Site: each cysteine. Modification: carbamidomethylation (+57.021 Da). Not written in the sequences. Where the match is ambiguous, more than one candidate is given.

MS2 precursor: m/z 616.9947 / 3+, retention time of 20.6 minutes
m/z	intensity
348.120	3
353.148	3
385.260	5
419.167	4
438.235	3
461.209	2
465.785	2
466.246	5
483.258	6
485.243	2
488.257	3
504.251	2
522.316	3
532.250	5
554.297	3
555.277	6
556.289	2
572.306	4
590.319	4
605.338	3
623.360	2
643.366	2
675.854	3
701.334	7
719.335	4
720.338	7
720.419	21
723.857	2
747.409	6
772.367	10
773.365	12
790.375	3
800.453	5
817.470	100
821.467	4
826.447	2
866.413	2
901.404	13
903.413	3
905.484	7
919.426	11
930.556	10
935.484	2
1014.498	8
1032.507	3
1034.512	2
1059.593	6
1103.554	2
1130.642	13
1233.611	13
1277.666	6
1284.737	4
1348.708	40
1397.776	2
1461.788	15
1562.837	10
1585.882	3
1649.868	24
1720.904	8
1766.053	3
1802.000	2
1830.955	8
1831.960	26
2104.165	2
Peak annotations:
385.260 → y3
461.209 → int. M(+15.99)AEL
465.785 → y8^2+
483.258 → b5-H2O
522.316 → y4
554.297 → b6-H2O
555.277 → b6-NH3
572.306 → b6
623.360 → y5
701.334 → b7-H2O
719.335 → b7
720.419 → y6
723.857 → b14-H2O^2+
772.367 → b8-H2O
773.365 → b8-NH3
790.375 → b8
800.453 → y7-NH3
817.470 → y7
901.404 → b9-H2O
919.426 → b9
930.556 → y8
1014.498 → b10-H2O
1032.507 → b10
1059.593 → y9
1130.642 → y10
1277.666 → y11
1348.708 → y12
1461.788 → y13
1562.837 → y14
1585.882 → y15-CH4SO
1649.868 → y15
1720.904 → y16
Peptide call: QASTIAM(+15.99)AELPPTHPIR
Posterior probability: 0.99
Modified residues: oxidation on M7; Elemental formula: C80H133N23O25S; Monoisotopic mass: 1847.9564 Da; Precursor mass error: +3.2 ppm; Share of listed intensity explained: 72%; Cleavages seen: 14 of 16; Neutral mass: 1847.962 Da; Order not fixed by the main ion series: P15-R17

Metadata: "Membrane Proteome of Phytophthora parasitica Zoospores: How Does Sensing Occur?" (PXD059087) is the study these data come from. Origin (species): Phytophthora nicotianae. Conditions of this sample: material: zoospore flagella membrane fraction; time: zoospore stage; medium: V8 liquid medium, then 2% water agar for 7 days, zoospores released in water; extract: membrane-enriched (Mem-PER), SDS-PAGE gel band in-gel tryptic digest. Peptides were produced with trypsin as the protease. Run on timsTOF Pro.